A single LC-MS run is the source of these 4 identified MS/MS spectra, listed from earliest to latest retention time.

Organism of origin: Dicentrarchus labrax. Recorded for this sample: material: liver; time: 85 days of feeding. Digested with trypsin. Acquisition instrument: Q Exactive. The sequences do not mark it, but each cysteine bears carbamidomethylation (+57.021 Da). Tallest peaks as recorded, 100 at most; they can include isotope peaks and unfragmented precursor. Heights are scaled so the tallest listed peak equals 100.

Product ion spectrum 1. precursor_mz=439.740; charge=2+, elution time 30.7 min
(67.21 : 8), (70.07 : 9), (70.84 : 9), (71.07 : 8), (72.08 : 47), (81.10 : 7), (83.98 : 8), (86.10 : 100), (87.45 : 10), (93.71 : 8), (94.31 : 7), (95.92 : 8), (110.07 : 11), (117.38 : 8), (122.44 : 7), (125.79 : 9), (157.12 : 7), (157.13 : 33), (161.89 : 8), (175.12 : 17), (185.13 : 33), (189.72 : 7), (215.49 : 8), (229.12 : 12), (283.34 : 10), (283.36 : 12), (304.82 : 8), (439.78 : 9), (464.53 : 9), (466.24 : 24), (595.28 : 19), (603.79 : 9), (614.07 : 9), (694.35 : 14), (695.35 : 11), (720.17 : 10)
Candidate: LAVEYQR
P(correct): 98%
What each peak is:
ion	m/z
Imm-L/I	86.10
Imm-V	72.08
a2+	157.13
b2+	185.13
y3+	466.24
y4+	595.28
y1+	175.12
y5+	694.35
internal VE	229.12
y5+ iso1	695.35

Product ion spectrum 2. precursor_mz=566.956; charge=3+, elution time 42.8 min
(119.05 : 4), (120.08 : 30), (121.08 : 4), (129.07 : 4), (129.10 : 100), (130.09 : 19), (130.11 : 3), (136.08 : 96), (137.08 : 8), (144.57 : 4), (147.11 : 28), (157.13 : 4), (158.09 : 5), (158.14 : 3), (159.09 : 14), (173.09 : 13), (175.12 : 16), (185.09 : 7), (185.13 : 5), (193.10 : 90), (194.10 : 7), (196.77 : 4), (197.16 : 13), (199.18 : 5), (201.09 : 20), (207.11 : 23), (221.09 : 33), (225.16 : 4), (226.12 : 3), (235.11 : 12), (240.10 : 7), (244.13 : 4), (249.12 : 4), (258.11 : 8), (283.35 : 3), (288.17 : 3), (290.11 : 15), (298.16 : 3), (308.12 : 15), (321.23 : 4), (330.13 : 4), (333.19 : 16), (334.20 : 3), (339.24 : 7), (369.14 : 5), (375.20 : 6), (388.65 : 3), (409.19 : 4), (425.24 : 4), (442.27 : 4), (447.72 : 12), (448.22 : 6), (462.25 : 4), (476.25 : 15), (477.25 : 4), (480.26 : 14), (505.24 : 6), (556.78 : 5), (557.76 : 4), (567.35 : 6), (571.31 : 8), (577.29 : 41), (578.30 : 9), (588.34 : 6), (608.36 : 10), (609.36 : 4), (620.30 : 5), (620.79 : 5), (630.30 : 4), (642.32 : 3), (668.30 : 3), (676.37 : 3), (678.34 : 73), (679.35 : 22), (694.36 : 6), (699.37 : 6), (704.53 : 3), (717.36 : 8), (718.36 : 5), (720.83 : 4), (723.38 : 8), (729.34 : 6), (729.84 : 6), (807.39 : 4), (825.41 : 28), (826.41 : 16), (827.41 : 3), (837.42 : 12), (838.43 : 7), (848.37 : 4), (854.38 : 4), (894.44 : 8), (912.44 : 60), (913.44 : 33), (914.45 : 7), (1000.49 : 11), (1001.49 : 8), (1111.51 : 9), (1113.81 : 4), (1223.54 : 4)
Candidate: KIAEEQYNDKFWK
P(correct): 99%
What each peak is:
ion	m/z
y1-H2O+	129.10
Imm-Y	136.08
Imm-F	120.08
y1+	147.11
y1-NH3+	130.09
y2+	333.19
y3+	480.26
Imm-W	159.09
y6+	837.42
y7+	1000.49
y4+	608.36
y8-NH3+	1111.51
y5+	723.38
Imm-Y iso1	137.08
y7+ iso1	1001.49
b5+	571.31
y6+ iso1	838.43
b6+	699.37
internal NDKF	505.24
y11++ iso1	729.84
y11++	729.34
y9-H2O++ iso1	620.79
y9-H2O++	620.30
b4+	442.27
internal AEE	330.13
y3-H2O+	462.25
b4-NH3+	425.24
b2-NH3+	225.16
y11-NH3++	720.83
y4+ iso1	609.36
Imm-F iso1	121.08
y2+ iso1	334.20
y1-H2O+ iso1	130.11
Another precursor seems to contribute: GYSFTTTAER, 2+, precursor 566.77. Ions: y1+ 175.12, b2+ 221.09, b3+ 308.12, y3+ 375.20, y4+ 476.25, y5+ 577.29, y6+ 678.34, y7+ 825.41, y8+ 912.44

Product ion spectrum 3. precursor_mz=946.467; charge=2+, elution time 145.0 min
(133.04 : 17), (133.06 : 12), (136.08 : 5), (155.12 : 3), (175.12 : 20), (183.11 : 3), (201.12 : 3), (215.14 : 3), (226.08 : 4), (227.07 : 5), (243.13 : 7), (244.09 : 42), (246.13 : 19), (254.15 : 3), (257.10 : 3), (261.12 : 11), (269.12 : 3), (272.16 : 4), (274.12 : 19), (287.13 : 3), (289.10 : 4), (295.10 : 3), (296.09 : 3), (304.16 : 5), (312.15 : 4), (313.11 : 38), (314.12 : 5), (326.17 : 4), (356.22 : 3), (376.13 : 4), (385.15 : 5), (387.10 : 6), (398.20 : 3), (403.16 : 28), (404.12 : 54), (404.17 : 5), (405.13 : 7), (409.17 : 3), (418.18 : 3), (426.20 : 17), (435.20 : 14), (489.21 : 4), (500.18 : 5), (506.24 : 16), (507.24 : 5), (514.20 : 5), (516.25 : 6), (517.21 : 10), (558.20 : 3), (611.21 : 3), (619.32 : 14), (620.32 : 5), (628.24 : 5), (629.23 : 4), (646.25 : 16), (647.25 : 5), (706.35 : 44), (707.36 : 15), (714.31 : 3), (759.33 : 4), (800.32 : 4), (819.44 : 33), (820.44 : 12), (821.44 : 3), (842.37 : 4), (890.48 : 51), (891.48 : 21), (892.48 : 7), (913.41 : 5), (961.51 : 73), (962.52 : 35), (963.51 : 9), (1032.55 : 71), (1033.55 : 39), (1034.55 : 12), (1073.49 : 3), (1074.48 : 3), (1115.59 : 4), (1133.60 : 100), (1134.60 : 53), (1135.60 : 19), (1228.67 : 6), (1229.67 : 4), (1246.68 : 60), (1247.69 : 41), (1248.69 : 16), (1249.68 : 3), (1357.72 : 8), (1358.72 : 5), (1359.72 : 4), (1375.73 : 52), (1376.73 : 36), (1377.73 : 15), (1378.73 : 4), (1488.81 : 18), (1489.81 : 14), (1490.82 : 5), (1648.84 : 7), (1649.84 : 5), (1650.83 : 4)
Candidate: DQCLELTAAALSLAMER
P(correct): 99%
What each peak is:
ion	m/z
y11+	1133.60
y9+	961.51
y10+	1032.55
y12+	1246.68
b3+	404.12
y11+ iso1	1134.60
y13+	1375.73
y8+	890.48
y6+	706.35
b2+	244.09
y12+ iso1	1247.69
y10+ iso1	1033.55
y13+ iso1	1376.73
y9+ iso1	962.52
y7+	819.44
internal CLE	403.16
y8+ iso1	891.48
y1+	175.12
y11+ iso2	1135.60
internal CL-CO	246.13
internal CL	274.12
y14+	1488.81
Imm-C(cam)	133.04
y4+	506.24
b5+	646.25
y12+ iso2	1248.69
y6+ iso1	707.36
y13+ iso2	1377.73
y14+ iso1	1489.81
y5+	619.32
y3+	435.20
y7+ iso1	820.44
y10+ iso2	1034.55
b4+	517.21
y9+ iso2	963.51
y13-H2O+	1357.72
y15+	1648.84
b3+ iso1	405.13
y8+ iso2	892.48
internal LE	243.13
y12-H2O+	1228.67
internal CLEL	516.25
b3-NH3+	387.10
internal CLE-H2O	385.15
b8-H2O+	913.41
y5+ iso1	620.32
b2-NH3+	227.07
y13-H2O+ iso1	1358.72
y15+ iso1	1649.84
y2+	304.16
internal CLE iso1	404.17
y14+ iso2	1490.82
y4+ iso1	507.24
b5+ iso1	647.25
b4-NH3+	500.18
b5-H2O+	628.24
internal ALS	272.16
a3+	376.13
y12-H2O+ iso1	1229.67
y4-NH3+	489.21
b5-NH3+	629.23
y15+ iso2	1650.83
b2-H2O+	226.08
y11-H2O+	1115.59
y13+ iso3	1378.73
b7-H2O+	842.37
b6+	759.33
internal QC	289.10
y13-H2O+ iso2	1359.72
y3-NH3+	418.18
internal LEL	356.22
b10+	1073.49
internal ALS-H2O	254.15
y12+ iso3	1249.68
y7+ iso2	821.44
internal LT	215.14
y2-NH3+	287.13
internal LS-H2O	183.11
internal LS	201.12

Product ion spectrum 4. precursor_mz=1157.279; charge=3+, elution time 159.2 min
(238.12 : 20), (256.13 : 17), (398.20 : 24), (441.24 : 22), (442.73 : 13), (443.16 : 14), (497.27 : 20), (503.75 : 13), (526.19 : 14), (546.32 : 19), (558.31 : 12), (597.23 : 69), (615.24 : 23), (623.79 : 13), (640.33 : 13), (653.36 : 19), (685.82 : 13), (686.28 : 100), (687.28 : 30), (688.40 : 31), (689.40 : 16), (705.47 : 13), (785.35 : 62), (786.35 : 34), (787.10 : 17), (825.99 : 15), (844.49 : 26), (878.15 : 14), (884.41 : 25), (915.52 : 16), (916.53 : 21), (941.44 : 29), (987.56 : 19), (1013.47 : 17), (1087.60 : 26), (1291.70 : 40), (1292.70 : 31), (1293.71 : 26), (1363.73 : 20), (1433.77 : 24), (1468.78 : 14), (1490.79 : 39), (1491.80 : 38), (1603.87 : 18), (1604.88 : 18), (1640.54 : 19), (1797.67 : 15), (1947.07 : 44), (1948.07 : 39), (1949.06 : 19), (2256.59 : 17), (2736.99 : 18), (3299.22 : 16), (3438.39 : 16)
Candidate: [Acetyl]-MDPGTAAVVGAAGAVAAAPFVLGAAGFTAAGVAAGSIAAK
P(correct): 90%
What each peak is:
ion	m/z
b7+	686.28
b6-H2O+	597.23
b8+	785.35
y22+	1947.07
y15+	1291.70
y18+	1490.79
y22+ iso1	1948.07
y18+ iso1	1491.80
b8+ iso1	786.35
y8+	688.40
y15+ iso1	1292.70
b7+ iso1	687.28
b10+	941.44
y15+ iso2	1293.71
y13+	1087.60
y10+	844.49
b9+	884.41
y17+	1433.77
internal PGTAA	398.20
b6+	615.24
internal PGTAAV	497.27
internal PGT-H2O	238.12
y6+	546.32
y19+	1603.87
y19+ iso1	1604.88
internal PGT	256.13
y8+ iso1	689.40
y11+	915.52
b4+	443.16
b5-H2O+	526.19